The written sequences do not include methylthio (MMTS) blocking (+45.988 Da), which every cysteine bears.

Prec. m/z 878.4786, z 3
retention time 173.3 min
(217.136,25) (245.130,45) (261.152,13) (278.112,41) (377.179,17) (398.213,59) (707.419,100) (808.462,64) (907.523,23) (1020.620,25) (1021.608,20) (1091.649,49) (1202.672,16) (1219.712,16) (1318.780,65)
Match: LMYNVSPFTYVVQALVTPLVHNK 0.90
Share of listed intensity explained: 97%
Bonds covered: 10 of 22
Protein: ATP-dependent permease PDR12 (PDR12, Q02785)
Location: 1353-1375
Taxon: Saccharomyces cerevisiae
Measured neutral mass: 2632.414 Da
Order not fixed by the main ion series: L1-M2, Y3-V11, P18-V20, N22-K23
Explained peaks: 261.152 = y2 +NK; 398.213 = y3 +H; 707.419 = y6 +PLV; 808.462 = y7 +T; 907.523 = y8 +V; 1020.620 = y9 +L; 1091.649 = y10 +A; 1219.712 = y11 +Q; 1318.780 = y12 +V; 245.130 = b2 +LM; 1202.672 = y11-17; 217.136 = a2; 278.112 = internal-YN; 377.179 = internal-YNV

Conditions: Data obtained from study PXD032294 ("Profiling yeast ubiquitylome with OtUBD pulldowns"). Sample source (organism): Saccharomyces cerevisiae. Recorded for this sample: material: whole cell lysate, affinity pulldown eluate; medium: YPD; time: mid-exponential phase. Proteins were subjected to digestion with trypsin. Acquisition was done on Q Exactive.